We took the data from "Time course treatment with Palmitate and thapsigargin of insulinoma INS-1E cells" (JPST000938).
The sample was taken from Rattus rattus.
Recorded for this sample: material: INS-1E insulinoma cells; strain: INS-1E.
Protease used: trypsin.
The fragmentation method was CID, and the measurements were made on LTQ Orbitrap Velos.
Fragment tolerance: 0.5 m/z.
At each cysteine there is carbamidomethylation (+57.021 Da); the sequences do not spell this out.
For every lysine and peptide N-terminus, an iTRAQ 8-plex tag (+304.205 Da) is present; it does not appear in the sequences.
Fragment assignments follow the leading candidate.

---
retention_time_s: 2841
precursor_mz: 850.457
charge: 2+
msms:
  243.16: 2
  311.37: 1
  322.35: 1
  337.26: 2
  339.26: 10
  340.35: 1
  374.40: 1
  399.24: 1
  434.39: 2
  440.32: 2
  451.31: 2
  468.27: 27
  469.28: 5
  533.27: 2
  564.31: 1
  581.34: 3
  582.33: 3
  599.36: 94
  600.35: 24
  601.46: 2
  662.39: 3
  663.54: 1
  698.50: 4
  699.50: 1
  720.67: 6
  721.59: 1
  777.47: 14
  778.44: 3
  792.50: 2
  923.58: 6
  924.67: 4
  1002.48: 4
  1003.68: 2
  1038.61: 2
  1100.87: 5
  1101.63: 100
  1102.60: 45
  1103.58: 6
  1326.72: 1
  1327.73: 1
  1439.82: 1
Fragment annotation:
- 533.27: b2
- 581.34: y5-H2O
- 582.33: y5-NH3
- 599.36: y5
- 600.35: y5 isotope
- 662.39: b3
- 663.54: b3 isotope
- 698.50: y6
- 699.50: y6 isotope
- 777.47: b4
- 778.44: b4 isotope
- 923.58: y8
- 924.67: y8 isotope
- 1002.48: b6
- 1101.63: b7
- 1102.60: b7 isotope
- 1326.72: b9
- 1327.73: b9 isotope
- 1439.82: b10
Peptide call: EVEDPQVPQLEL
Probability: 0.99
Intensity explained: 79% | Bond coverage: 7 of 11 | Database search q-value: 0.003 | Specificity: one end was not made by the enzyme | Order not fixed by the main ion series: E1-V2, P5-Q6, P8-Q9, E11-L12